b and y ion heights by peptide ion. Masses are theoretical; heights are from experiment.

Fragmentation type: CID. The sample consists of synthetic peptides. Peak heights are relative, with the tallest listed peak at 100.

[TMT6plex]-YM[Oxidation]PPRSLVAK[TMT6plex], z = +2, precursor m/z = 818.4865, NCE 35
373.752 <1>[y5 2+] 376.276 <45>[y1] 393.234 <50>[b1] 447.313 <51>[y2] 489.257 <5>[b6 2+] 500.329 <4>[y7 2+] 540.269 <66>[b2] 545.799 <3>[b7 2+]
546.381 <14>[y3] 548.856 <63>[y8 2+] 595.334 <9>[b8 2+] 622.373 <18>[y9 2+] 630.852 <34>[b9 2+] 637.322 <2>[b3] 659.465 <23>[y4] 734.374 <2>[b4]
746.497 <41>[y5] 890.476 <14>[b5] 902.598 <3>[y6] 977.508 <7>[b6] 999.651 <3>[y7] 1090.592 <9>[b7] 1096.704 <100>[y8] 1189.660 <28>[b8]
1243.739 <30>[y9] 1260.697 <36>[b9]

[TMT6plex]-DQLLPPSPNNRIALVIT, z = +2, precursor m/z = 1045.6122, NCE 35
345.197 <8>[b1] 445.302 <4>[y4] 473.256 <17>[b2] 586.340 <36>[b3] 696.404 <2>[y13 2+] 699.424 <76>[b4] 731.404 <3>[b11 2+] 785.524 <2>[y7]
787.946 <3>[b12 2+] 796.477 <3>[b5] 809.488 <1>[y15 2+] 823.465 <11>[b13 2+] 880.007 <35>[b14 2+] 929.541 <77>[b15 2+] 980.561 <4>[b7] 986.083 <62>[b16 2+]
1013.610 <3>[y9] 1110.663 <6>[y10] 1197.695 <5>[y11] 1294.748 <5>[y12] 1391.801 <100>[y13] 1504.885 <7>[y14] 1617.969 <2>[y15] 1746.027 <6>[y16]

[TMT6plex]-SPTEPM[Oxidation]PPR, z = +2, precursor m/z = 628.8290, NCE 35
272.172 <1>[y2] 317.202 <56>[b1] 369.224 <13>[y3] 470.731 <5>[y8 2+] 515.303 <8>[b3] 613.313 <96>[y5] 644.345 <100>[b4] 741.398 <2>[b5]
742.355 <2>[y6] 843.403 <2>[y7] 888.433 <27>[b6] 940.456 <56>[y8] 1082.539 <1>[b8]

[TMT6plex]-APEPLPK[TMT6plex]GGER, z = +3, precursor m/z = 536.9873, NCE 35
175.119 <9>[y1] 301.207 <26>[b1] 361.183 <1>[y3] 398.260 <3>[b2] 418.204 <4>[y4] 436.761 <21>[y6 2+] 493.303 <3>[y7 2+] 527.303 <71>[b3]
541.830 <32>[y8 2+] 596.379 <12>[b7 2+] 606.351 <3>[y9 2+] 624.355 <4>[b4] 624.889 <2>[b8 2+] 653.400 <6>[b9 2+] 654.877 <100>[y10 2+] 717.922 <53>[b10 2+]
737.440 <11>[b5] 775.462 <1>[y5] 872.515 <14>[y6] 1082.652 <4>[y8]

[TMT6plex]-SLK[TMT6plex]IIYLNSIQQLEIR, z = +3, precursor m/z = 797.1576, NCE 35
288.203 <14>[y2] 317.202 <8>[b1] 329.698 <4>[y5 2+] 393.727 <27>[y6 2+] 417.246 <6>[y3] 430.286 <8>[b2] 450.269 <45>[y7 2+] 493.785 <24>[y8 2+]
507.360 <86>[b5 2+] 530.330 <12>[y4] 550.807 <8>[y9 2+] 588.891 <100>[b6 2+] 607.349 <8>[y10 2+] 645.433 <65>[b7 2+] 658.388 <18>[y5] 688.880 <12>[y11 2+]
702.455 <65>[b8 2+] 745.422 <12>[y12 2+] 745.971 <51>[b9 2+] 786.447 <27>[y6] 787.544 <45>[b3] 802.513 <10>[b10 2+] 866.542 <80>[b11 2+] 899.531 <24>[y7]
900.628 <24>[b4] 930.572 <31>[b12 2+] 980.593 <22>[y14 2+] 986.563 <41>[y8] 1013.712 <14>[b5] 1037.135 <6>[y15 2+] 1051.635 <57>[b14 2+] 1100.606 <49>[y9]
1108.177 <27>[b15 2+] 1176.776 <6>[b6] 1213.690 <20>[y10] 1289.860 <8>[b7] 1376.753 <24>[y11] 1403.903 <2>[b8] 1489.837 <6>[y12] 1490.935 <6>[b9]
1602.921 <4>[y13] 1604.019 <2>[b10]

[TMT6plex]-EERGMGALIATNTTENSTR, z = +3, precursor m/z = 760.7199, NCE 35
276.167 <3>[y2] 322.682 <5>[b3 2+] 351.193 <2>[b4 2+] 354.170 <1>[y6 2+] 359.213 <11>[b1] 363.199 <2>[y3] 416.713 <5>[b5 2+] 445.224 <8>[b6 2+]
461.715 <1>[y8 2+] 477.242 <33>[y4] 480.742 <23>[b7 2+] 488.255 <7>[b2] 512.239 <1>[y9 2+] 537.284 <86>[b8 2+] 547.757 <6>[y10 2+] 593.826 <100>[b9 2+]
604.299 <3>[y11 2+] 606.284 <14>[y5] 629.345 <98>[b10 2+] 644.357 <7>[b3] 660.841 <4>[y12 2+] 679.869 <43>[b11 2+] 696.360 <6>[y13 2+] 701.378 <5>[b4]
707.332 <35>[y6] 724.871 <18>[y14 2+] 736.890 <47>[b12 2+] 787.414 <21>[b13 2+] 790.391 <6>[y15 2+] 808.380 <34>[y7] 818.902 <2>[y16 2+] 832.418 <4>[b5]
837.938 <8>[b14 2+] 889.440 <6>[b6] 896.952 <7>[y17 2+] 902.459 <35>[b15 2+] 922.422 <40>[y8] 959.481 <14>[b16 2+] 960.477 <25>[b7] 961.473 <33>[y18 2+]
1002.997 <12>[b17 2+] 1023.470 <57>[y9] 1053.520 <22>[b18 2+] 1073.561 <26>[b8] 1094.507 <54>[y10] 1186.645 <13>[b9] 1207.591 <13>[y11] 1257.682 <8>[b10]
1320.675 <3>[y12] 1358.730 <2>[b11] 1636.796 <1>[y16]

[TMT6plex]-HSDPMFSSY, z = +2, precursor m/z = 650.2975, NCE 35
269.113 <10>[y2] 333.674 <5>[b4 2+] 356.145 <10>[y3] 367.229 <3>[b1] 399.194 <22>[b5 2+] 454.261 <4>[b2] 472.729 <62>[b6 2+] 503.214 <12>[y4]
516.245 <32>[b7 2+] 559.761 <100>[b8 2+] 569.288 <75>[b3] 634.254 <11>[y5] 666.341 <3>[b4] 731.307 <22>[y6] 797.381 <30>[b5] 846.334 <2>[y7]
933.366 <1>[y8] 944.450 <42>[b6] 1031.482 <12>[b7] 1118.514 <3>[b8]

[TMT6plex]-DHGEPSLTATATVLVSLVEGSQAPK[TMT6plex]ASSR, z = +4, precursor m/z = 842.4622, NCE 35
270.142 <3>[b3 2+] 334.664 <3>[b4 2+] 345.197 <3>[b1] 349.183 <1>[y3] 358.547 <1>[y8 3+] 383.190 <3>[b5 2+] 387.558 <1>[y9 3+] 420.220 <1>[y4]
426.706 <4>[b6 2+] 437.769 <23>[y6 2+] 473.288 <36>[y7 2+] 482.256 <3>[b2] 483.248 <11>[b7 2+] 520.297 <1>[y13 3+] 533.772 <8>[b8 2+] 537.317 <15>[y8 2+]
539.278 <4>[b3] 549.307 <1>[y14 3+] 569.291 <15>[b9 2+] 580.833 <30>[y9 2+] 582.330 <4>[y15 3+] 609.344 <78>[y10 2+] 619.814 <15>[b10 2+] 653.047 <3>[y17 3+]
655.333 <19>[b11 2+] 668.320 <23>[b4] 673.865 <42>[y11 2+] 686.730 <7>[y18 3+] 705.857 <29>[b12 2+] 710.409 <10>[y19 3+] 723.399 <84>[y12 2+] 744.092 <4>[y20 3+]
755.391 <22>[b13 2+] 765.373 <7>[b5] 767.771 <10>[y21 3+] 777.478 <10>[y5] 779.941 <52>[y13 2+] 801.453 <15>[y22 3+] 811.933 <59>[b14 2+] 823.457 <52>[y14 2+]
852.405 <10>[b6] 861.467 <42>[b15 2+] 868.159 <4>[y24 3+] 872.991 <89>[y15 2+] 874.531 <11>[y6] 900.510 <25>[y25 3+] 904.983 <33>[b16 2+] 929.533 <100>[y16 2+]
943.524 <10>[y26 3+] 945.568 <12>[y7] 961.525 <7>[b17 2+] 962.531 <11>[y27 3+] 965.489 <12>[b7] 979.068 <32>[y17 2+] 983.210 <3>[b25 3+] 1006.889 <7>[b26 3+]
1008.217 <10>[y28 3+] 1011.059 <21>[b18 2+] 1029.591 <58>[y18 2+] 1035.899 <7>[b27 3+] 1065.110 <30>[y19 2+] 1066.537 <7>[b8] 1073.626 <4>[y8] 1075.581 <62>[b19 2+]
1104.091 <25>[b20 2+] 1115.634 <38>[y20 2+] 1137.574 <3>[b9] 1147.608 <12>[b21 2+] 1151.152 <10>[y21 2+] 1160.658 <1>[y9] 1201.676 <14>[y22 2+] 1211.637 <33>[b22 2+]
1217.680 <1>[y10] 1238.621 <3>[b10] 1247.155 <36>[b23 2+] 1258.218 <3>[y23 2+] 1309.659 <3>[b11] 1509.775 <1>[b13]

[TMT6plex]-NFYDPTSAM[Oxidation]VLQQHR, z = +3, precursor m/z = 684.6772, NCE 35
312.178 <10>[y2] 344.213 <3>[b1] 390.727 <3>[y6 2+] 440.236 <16>[y3] 464.245 <6>[y7 2+] 491.282 <6>[b2] 499.764 <10>[y8 2+] 543.280 <16>[y9 2+]
568.295 <39>[y4] 642.330 <58>[y11 2+] 654.345 <23>[b3] 769.372 <100>[b4] 780.448 <23>[y6] 781.375 <13>[y13 2+] 854.909 <16>[y14 2+] 866.425 <23>[b5]
927.483 <13>[y7] 939.456 <29>[b14 2+] 967.472 <16>[b6] 998.520 <3>[y8] 1054.504 <6>[b7] 1085.552 <3>[y9] 1125.541 <10>[b8] 1272.577 <3>[b9]

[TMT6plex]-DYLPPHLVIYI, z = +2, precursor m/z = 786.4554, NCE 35
345.197 <1>[b1] 408.249 <1>[y3] 476.758 <27>[b6 2+] 507.318 <2>[y4] 508.260 <4>[b2] 533.300 <47>[b7 2+] 582.834 <95>[b8 2+] 621.345 <13>[b3]
639.376 <100>[b9 2+] 718.397 <1>[b4] 720.908 <57>[b10 2+] 757.461 <3>[y6] 951.566 <6>[y8] 952.509 <7>[b6] 1065.593 <4>[b7] 1164.661 <2>[b8]